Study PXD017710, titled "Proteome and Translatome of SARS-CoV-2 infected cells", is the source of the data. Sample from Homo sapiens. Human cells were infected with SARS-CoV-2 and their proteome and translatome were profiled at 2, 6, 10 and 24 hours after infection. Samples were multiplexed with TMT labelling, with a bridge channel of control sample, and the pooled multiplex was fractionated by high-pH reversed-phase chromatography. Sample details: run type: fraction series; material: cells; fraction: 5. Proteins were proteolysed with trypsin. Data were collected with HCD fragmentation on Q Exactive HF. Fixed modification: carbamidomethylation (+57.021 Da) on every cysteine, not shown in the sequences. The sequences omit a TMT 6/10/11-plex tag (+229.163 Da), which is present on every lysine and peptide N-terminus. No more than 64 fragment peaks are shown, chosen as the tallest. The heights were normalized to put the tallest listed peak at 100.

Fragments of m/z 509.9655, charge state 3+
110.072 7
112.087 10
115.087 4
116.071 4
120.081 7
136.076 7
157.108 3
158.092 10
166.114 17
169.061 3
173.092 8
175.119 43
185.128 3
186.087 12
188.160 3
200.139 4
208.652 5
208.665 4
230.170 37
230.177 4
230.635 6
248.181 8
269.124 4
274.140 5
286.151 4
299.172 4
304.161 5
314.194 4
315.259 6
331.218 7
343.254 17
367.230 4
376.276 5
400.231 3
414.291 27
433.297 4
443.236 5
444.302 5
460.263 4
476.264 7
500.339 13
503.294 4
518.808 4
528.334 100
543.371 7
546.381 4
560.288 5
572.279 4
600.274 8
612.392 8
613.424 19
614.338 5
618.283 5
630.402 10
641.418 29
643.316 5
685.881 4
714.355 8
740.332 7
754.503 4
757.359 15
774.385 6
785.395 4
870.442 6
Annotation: 175.119 [y1 +R]; 331.218 [y2 +R]; 166.114 [y2++]; 460.263 [y3 +E]; 230.635 [y3++]; 774.385 [y6 +NAE]; 343.254 [b1 +L]; 414.291 [b2 +A]; 528.334 [b3 +N]; 641.418 [b4 +L]; 754.503 [b5 +I]; 157.108 [y1-H2O]; 158.092 [y1-NH3]; 314.194 [y2-NH3]; 443.236 [y3-NH3]; 572.279 [y4-NH3]; 286.151 [y4-H2O++]; 643.316 [y5-NH3]; 757.359 [y6-NH3]; 870.442 [y7-NH3]; 315.259 [a1]; 500.339 [a3]; 613.424 [a4]; 186.087 [internal-AN]; 299.172 [internal-ANL]; 112.087 [R-NH3 immonium]; 230.170 [intact tag]
Candidate: LANLINAEERR
Confidence in the match: 0.99
Close rivals: none in contention
Mods: only the fixed ones; Precursor error: +1.0 ppm; Explained intensity: 68%; Bond coverage: 8 of 10; From protein: DNA mismatch repair protein Msh6 (MSH6, P52701); Protein positions: 1015-1025; Protein's organism: Homo sapiens; Neutral mass: 1526.875 Da